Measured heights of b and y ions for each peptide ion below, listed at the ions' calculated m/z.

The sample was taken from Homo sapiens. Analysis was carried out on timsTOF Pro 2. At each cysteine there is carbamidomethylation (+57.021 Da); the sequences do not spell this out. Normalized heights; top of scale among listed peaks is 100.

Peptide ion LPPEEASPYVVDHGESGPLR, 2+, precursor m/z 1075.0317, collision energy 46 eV
529.309 100 y5
566.282 34 b5
637.319 31 b6
724.351 82 b7
852.432 30 y8
1066.528 17 y10
1182.604 55 b11
1425.712 34 y13
1491.711 62 b14
1512.744 49 y14
1620.754 21 b15

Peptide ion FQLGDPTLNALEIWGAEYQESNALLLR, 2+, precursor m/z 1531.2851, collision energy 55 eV
276.134 17 b2
401.287 100 y3
514.371 73 y4
561.267 45 b5
759.367 75 b7
915.526 78 y8
986.494 42 b9
1170.615 40 b11
1299.658 87 b12
1412.742 73 b13
1463.749 83 y13
1649.828 20 y14

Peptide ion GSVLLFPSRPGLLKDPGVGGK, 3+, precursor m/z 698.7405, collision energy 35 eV
244.129 12 b3
261.156 5 y3
357.213 56 b4
360.224 36 y4
417.246 31 y5
470.297 13 b5
514.298 83 y6
569.335 14 y12++
612.859 23 b12++
629.325 41 y7
690.902 9 y14++
739.428 100 y15++
757.420 20 y8
790.962 23 b15++
812.962 26 y16++
869.504 11 y17++
870.504 18 y9
926.046 12 y18++
975.580 19 y19++
1040.610 40 y11
1111.626 13 b11
1137.663 8 y12
1224.710 6 b12
1337.794 13 b13
1380.796 5 y14